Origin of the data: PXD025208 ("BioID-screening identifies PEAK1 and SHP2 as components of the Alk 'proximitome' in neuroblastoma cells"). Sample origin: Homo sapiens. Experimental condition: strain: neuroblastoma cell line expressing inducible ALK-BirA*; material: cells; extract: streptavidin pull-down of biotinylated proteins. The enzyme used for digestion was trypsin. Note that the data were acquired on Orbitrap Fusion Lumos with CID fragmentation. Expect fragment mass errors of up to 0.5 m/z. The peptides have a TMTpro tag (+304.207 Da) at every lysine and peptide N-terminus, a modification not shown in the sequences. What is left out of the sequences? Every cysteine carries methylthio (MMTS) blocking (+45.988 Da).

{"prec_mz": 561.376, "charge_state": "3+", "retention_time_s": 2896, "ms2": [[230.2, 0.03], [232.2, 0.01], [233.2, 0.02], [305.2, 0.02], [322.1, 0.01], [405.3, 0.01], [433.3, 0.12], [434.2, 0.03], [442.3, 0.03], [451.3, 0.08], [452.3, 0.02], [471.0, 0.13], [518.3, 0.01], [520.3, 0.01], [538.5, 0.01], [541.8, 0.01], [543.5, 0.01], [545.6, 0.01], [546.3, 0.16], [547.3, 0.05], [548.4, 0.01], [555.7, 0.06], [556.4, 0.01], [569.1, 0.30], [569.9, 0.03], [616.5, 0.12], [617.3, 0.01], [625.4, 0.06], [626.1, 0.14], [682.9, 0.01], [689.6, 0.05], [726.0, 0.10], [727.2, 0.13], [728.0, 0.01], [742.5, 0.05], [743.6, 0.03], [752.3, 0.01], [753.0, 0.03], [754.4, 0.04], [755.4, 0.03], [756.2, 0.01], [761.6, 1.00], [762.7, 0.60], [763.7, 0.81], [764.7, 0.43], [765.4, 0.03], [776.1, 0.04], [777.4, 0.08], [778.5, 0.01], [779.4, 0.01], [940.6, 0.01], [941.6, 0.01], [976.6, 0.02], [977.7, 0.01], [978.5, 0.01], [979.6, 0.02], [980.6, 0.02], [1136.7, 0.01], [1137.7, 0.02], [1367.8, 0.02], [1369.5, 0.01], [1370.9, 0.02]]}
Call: QLPVGKK, probability 0.99
Modifications: only the fixed ones | Formula: C59[13C]21H139N13[15N]6O18 | Calculated monoisotopic mass: 1681.1072 Da | Intensity explained: 22% | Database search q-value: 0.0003 | From protein: pre-rRNA 2'-O-ribose RNA methyltransferase FTSJ3 (FTSJ3, Q8IY81) | Residues: 716-722 | Measured neutral mass: 1681.106 Da | Residues whose order the peaks leave open: P3-V4
Fragment assignments: 451.3 = y1, 442.3 = y2++, 471.0 = y3++, 569.1 = y5++, 433.3 = b1, 546.3 = b2, 742.5 = b4, 616.5 = b6++, 555.7 = precursor-H2O+++, 452.3 = y1 13C, 547.3 = b2 13C, 743.6 = b4 13C